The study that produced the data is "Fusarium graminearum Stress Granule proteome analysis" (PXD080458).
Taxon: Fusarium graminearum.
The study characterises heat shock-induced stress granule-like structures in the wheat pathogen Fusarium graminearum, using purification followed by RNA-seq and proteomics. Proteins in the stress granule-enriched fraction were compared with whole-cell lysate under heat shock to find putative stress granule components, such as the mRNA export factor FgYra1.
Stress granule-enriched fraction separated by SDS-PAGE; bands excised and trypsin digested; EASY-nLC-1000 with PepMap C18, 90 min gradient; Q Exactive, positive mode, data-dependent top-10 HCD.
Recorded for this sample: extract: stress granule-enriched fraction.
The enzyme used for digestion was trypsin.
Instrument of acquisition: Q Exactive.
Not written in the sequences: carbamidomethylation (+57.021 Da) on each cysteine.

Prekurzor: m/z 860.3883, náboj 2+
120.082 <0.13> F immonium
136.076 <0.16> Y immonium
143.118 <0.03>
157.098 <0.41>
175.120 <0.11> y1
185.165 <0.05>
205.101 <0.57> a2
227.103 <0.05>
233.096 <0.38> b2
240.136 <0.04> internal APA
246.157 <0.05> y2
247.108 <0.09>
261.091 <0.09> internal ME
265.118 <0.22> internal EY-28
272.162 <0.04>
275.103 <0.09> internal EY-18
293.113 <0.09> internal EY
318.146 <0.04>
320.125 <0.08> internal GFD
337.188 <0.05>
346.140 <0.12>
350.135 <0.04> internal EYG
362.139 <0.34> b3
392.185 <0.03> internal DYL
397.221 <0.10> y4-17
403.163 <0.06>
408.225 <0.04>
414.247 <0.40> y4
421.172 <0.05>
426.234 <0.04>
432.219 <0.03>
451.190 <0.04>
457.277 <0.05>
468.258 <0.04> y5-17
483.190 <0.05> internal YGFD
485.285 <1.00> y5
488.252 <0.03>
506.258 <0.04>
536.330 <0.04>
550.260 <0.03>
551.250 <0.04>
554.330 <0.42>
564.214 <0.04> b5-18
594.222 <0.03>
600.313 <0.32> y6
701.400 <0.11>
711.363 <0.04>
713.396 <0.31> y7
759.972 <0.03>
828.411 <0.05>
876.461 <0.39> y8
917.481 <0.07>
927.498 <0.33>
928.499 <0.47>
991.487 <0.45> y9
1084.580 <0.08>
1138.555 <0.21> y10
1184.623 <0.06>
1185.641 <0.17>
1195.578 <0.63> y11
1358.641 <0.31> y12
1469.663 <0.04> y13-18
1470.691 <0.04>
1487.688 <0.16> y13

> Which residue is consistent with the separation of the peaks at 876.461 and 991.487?
The match is aspartate (D): gap 115.026, residue mass 115.027.

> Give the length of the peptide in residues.
Peptide length = 15 residues.

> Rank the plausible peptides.
TMEYGFDYLDAPAAR
Probability correct: 99%

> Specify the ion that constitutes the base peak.
m/z 485.285 corresponds to y5, i.e. the last 5 residues (APAAR), charge 1+.

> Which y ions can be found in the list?
y1, y2, y4, y5, y6, y7, y8, y9, y10, y11, y12 and y13.

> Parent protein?
pyruvate dehydrogenase (acetyl-transferring) (FUG_LOCUS540531, A0A4U9F3K9, Gibberella zeae), residues 337 to 351 (other genes whose proteins hold it: 1).

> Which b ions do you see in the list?
b2 and b3.